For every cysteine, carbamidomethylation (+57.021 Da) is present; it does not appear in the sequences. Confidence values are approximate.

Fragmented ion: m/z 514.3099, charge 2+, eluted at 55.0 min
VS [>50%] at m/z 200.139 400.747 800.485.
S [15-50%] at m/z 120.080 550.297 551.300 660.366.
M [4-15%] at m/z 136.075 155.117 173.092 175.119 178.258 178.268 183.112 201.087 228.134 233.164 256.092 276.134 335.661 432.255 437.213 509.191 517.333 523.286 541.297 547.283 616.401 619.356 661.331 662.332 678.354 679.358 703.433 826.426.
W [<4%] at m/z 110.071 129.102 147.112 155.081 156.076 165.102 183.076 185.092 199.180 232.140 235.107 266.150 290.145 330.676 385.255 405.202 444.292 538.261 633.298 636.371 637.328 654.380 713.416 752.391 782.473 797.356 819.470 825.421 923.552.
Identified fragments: 147.112 y1; 517.333 y5; 616.401 y6; 703.433 y7; 800.485 y8; 400.747 y8++; 228.134 b2; 129.102 y1-H2O; 782.473 y8-H2O; 637.328 b7-H2O; 200.139 a2; 185.092 int PS; 541.297 int PSVSGL
Proposed peptide: NLPSVSGLLK (0.99)
PTMs: none
Formula: C46H82N12O14
Monoisotopic mass: 1026.6073 Da
Error: -2.0 ppm
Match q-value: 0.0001
Residues whose order the peaks leave open: N1-L2, S6-L9
Likely interfering peptide: EAFQLFDR (2+), giving 175.119 y1; 201.087 b2; 290.145 y2; 437.213 y3; 550.297 y4; 678.354 y5; 825.421 y6

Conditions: Sample details: organism: Papio (baboon). The digesting enzyme was trypsin. The mass spectrometer used was Orbitrap Fusion Lumos, with HCD as the fragmentation method.